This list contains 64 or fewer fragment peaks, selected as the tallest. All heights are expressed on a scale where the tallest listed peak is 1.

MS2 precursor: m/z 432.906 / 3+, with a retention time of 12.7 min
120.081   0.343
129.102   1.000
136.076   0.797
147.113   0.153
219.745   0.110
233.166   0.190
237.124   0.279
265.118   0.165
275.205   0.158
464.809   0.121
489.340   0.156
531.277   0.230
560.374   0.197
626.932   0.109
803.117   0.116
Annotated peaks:
y1: 147.11
y2: 275.21
y4: 489.34
y5: 560.37
b2: 265.12
y1-18: 129.10
a2: 237.12
Y immonium: 136.08
Best candidate: YTTEEIATIKK
Assignment confidence: 0.99
Elemental formula: C58H97N13O20
Explained intensity: 70%
Bonds covered: 5 of 10
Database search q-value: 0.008
Protein match: 4Fe-4S dicluster domain-containing protein (CPZ25_006590, A0A4P9C6H4)
Protein's organism: Eubacterium maltosivorans
Neutral mass: 1295.696 Da
Residues whose order the peaks leave open: Y1-T2, T3-I6, T8-I9

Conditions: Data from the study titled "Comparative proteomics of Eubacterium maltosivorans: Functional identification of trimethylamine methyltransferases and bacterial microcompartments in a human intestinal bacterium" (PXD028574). Material from Eubacterium maltosivorans was analysed. The sample: material: cells; medium: basal medium with 2.5 g/L peptone and 2.5 g/L yeast extract; time: late exponential phase. Digested with trypsin. These are HCD spectra acquired on Orbitrap Exploris 480.